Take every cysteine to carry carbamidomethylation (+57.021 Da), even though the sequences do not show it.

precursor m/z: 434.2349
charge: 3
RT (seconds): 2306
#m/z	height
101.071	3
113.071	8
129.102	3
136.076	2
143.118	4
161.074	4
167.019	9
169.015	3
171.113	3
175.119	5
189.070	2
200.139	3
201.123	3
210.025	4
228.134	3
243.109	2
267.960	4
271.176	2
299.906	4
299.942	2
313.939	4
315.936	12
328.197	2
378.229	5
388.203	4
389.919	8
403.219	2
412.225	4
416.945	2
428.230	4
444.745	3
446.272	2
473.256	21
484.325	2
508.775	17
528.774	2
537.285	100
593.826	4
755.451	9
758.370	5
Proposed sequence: GGIGAGLGGGLCRR
Confidence: secure, 99%
Elemental formula: C52H93N21O16S
Theoretical neutral mass: 1299.6830 Da
Error: -0.1 ppm
Explained intensity: 62%
Bonds covered: 7 of 13
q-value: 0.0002
Protein match: BTB/POZ domain-containing protein KCTD5 (KCTD5, Q9NXV2)
Protein positions: 14-27
Species: Homo sapiens
Precursor neutral mass: 1299.683 Da
Order not shown by the fragments: G8-R13
Assignments: 537.285 y(11)++; 473.256 y(9)++; 508.775 y(10)++; 758.370 y(7)-NH3; 175.119 y(1); 143.118 internal-GI-CO; 428.230 p-H2O+++; 388.203 y(7)++; 593.826 y(12)++; 228.134 b(3); 171.113 internal-GI; 444.745 y(8)++; 200.139 a(3); 528.774 y(11)-NH3++

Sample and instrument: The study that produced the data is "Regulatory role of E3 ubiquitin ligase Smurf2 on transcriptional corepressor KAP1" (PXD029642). The sample under study is from Homo sapiens. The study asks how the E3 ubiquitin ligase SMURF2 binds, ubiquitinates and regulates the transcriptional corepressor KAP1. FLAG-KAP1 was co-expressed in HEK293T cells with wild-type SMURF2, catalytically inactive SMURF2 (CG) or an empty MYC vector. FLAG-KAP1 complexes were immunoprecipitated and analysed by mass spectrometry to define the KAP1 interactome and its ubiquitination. The digesting enzyme was trypsin. MS/MS on Q Exactive, fragmentation by HCD.